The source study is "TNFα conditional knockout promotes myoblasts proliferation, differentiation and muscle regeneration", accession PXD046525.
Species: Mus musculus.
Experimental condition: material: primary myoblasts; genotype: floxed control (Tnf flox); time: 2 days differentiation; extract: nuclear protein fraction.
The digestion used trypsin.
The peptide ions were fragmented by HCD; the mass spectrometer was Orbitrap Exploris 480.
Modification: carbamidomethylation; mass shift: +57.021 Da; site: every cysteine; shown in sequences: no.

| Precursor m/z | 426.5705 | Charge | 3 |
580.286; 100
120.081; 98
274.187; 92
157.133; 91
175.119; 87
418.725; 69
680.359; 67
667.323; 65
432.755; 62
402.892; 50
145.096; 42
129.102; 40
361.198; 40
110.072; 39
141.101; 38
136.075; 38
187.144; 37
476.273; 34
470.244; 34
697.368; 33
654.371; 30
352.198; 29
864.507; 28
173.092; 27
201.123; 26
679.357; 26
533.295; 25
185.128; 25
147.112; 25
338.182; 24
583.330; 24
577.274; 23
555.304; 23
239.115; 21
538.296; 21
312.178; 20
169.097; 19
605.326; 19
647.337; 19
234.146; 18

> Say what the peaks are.
y1: 175.119
y4: 470.244
y5: 583.330
y6: 654.371
y8: 864.507
y8++: 432.755
y9++: 476.273
y11++: 555.304
y12+++: 402.892
b2: 169.097
a2: 141.101
imm(H): 110.072

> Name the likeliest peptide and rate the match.
APSASPLAIHASR - very strong